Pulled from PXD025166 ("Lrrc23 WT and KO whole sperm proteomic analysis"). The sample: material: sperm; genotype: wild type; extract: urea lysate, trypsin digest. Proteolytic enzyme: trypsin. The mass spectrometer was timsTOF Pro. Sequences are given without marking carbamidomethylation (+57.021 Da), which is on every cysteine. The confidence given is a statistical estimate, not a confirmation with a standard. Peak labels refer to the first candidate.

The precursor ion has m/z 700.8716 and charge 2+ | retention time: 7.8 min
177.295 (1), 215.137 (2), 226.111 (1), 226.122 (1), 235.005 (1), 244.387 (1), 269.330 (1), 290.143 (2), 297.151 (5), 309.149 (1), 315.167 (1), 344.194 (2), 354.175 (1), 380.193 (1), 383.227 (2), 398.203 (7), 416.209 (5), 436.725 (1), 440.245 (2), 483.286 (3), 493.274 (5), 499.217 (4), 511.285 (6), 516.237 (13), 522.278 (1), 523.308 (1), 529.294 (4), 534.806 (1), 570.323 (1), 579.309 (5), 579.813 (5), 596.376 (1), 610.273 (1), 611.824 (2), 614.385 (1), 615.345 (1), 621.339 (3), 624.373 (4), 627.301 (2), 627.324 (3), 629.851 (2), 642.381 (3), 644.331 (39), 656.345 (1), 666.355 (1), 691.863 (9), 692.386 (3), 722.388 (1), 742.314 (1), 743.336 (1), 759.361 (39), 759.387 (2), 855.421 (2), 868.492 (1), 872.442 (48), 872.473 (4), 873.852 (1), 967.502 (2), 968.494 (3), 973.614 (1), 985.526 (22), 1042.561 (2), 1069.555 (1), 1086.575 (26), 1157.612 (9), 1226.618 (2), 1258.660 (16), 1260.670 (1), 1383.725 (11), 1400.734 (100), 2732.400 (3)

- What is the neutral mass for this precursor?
  Take the m/z, subtract 1.00728, multiply what remains by 2, and you get 1399.729 Da.

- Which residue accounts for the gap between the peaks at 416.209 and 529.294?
  The match is leucine or isoleucine (L/I): gap 113.085, residue mass 113.084.

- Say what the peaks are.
  290.14: y2 +DR, 516.24: y4 +PE, 644.33: y5 +K, 759.36: y6 +D, 872.44: y7 +L, 436.73: y7 2+, 985.53: y8 +I, 493.27: y8 2+, 1086.58: y9 +T, 1157.61: y10 +A, 579.31: y10 2+, 1258.66: y11 +T, 315.17: b4, 416.21: b5 +T, 529.29: b6 +I, 642.38: b7 +L, 1226.62: b12, 499.22: y4-NH3, 627.30: y5-NH3, 855.42: y7-NH3, 968.49: y8-NH3, 1069.56: y9-NH3, 656.35: y12-H2O 2+, 226.12: b3-H2O, 297.15: b4-H2O, 398.20: b5-H2O, 511.29: b6-H2O, 624.37: b7-H2O, 614.39: a7, 691.86: p-H2O 2+, 1400.73: p, 215.14: int(TI), 579.81: y10 2+ isotope

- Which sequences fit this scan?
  {"AATATILDKPEDR": "firm, 99%"}

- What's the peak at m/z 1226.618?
  The signal at m/z 1226.618 corresponds to b12, namely the first 12 residues (AATATILDKPED), charge 1+.